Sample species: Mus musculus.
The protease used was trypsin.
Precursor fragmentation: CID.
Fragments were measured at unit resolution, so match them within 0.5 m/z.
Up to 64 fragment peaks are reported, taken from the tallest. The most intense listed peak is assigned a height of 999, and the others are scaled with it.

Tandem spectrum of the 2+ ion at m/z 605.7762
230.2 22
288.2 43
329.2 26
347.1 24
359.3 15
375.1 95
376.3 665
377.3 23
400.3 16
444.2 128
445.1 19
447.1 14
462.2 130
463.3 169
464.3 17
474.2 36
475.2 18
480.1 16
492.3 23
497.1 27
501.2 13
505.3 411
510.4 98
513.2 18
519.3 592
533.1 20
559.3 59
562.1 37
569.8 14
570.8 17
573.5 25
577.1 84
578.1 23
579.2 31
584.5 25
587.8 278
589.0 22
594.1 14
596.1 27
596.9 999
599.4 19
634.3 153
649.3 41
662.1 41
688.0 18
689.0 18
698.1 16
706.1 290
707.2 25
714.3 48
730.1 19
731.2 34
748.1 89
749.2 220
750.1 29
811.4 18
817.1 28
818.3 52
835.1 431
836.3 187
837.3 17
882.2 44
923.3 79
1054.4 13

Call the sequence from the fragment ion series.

Charge 2+ and m/z 605.7762 put the neutral mass of the precursor at 1209.538 Da.

Starting from water plus a proton (19.018), the y series reads from the C-terminus:
y1 376.3: +357.3 = K(+229.16)
y2 505.3: +129.0 = E
y3 634.3: +129.0 = E
y4 749.2: +114.9 = D
y6 923.3: +174.1 = maybe S + S
What remains between the final y ion and the whole peptide (MH+)? 287.2 = possibly M + R, or T + W

b ions read from the N-terminal end; the starting point is a proton (1.007):
b2 288.2: +287.2 = possibly M + R, or T + W
b3 375.1: +86.9 = S
b5 577.1: +202.0 = possibly A + M, or D + S, or T + T
b6 706.1: +129.0 = E
b7 835.1: +129.0 = E
MH+ - H2O - last b ion: 357.4 = K(+229.16)

Between the cleavages of b 375.1 and y 749.2, by the precursor mass: 87.3 = S

The steps fix [287.2]SSDEEK(tmt), where a mass stands for residues that they leave open.

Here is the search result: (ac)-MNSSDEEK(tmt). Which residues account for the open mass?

287.2 = (ac)-MN (calculated 287.094)
Its calculated mass is 1209.539 Da, and the precursor gives 1209.538.

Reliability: confident, 99%
Annotation: 288.2 = b2 | 347.1 = a3 | 375.1 = b3 | 376.3 = y1 | 377.3 = y1 M+1 | 444.2 = b4-H2O | 462.2 = b4 or y6++ | 505.3 = y2 | 510.4 = y7-H2O++ | 519.3 = y7++ | 577.1 = b5 | 578.1 = b5 M+1 | 596.9 = precursor-H2O++ | 634.3 = y3 | 706.1 = b6 | 707.2 = b6 M+1 | 731.2 = y4-H2O | 749.2 = y4 | 750.1 = y4 M+1 | 817.1 = b7-H2O | 835.1 = b7 | 923.3 = y6